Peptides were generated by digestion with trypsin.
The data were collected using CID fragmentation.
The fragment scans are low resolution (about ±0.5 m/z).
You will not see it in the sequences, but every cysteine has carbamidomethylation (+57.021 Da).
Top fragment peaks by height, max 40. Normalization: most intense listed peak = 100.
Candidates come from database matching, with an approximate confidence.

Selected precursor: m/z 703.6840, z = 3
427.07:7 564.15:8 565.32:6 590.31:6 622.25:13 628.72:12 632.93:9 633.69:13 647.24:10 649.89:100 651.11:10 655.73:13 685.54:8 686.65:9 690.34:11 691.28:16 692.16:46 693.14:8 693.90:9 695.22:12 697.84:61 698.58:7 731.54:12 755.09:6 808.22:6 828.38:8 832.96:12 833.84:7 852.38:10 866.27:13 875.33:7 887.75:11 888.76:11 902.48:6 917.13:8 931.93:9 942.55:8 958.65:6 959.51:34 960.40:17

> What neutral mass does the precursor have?
The m/z less the proton mass (1.00728), all multiplied by 3, is 2108.030 Da.

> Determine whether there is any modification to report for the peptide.
No, nothing to report.

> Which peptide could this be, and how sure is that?
QPDLFKDIVNMLMHHDR
Reliability: high, 99%

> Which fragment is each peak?
427.07: y3
564.15: y4
633.69: y10^2
691.28: y11^2
695.22: y5
697.84: precursor-H2O^3
755.09: y12^2
808.22: y6
828.38: y13^2
832.96: b14-H2O^2
942.55: y15^2

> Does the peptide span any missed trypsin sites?
Missed cleavage count: 1; located after K6.

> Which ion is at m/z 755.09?
m/z 755.09 represents y12^2, namely the last 12 residues (KDIVNMLMHHDR), charge 2+.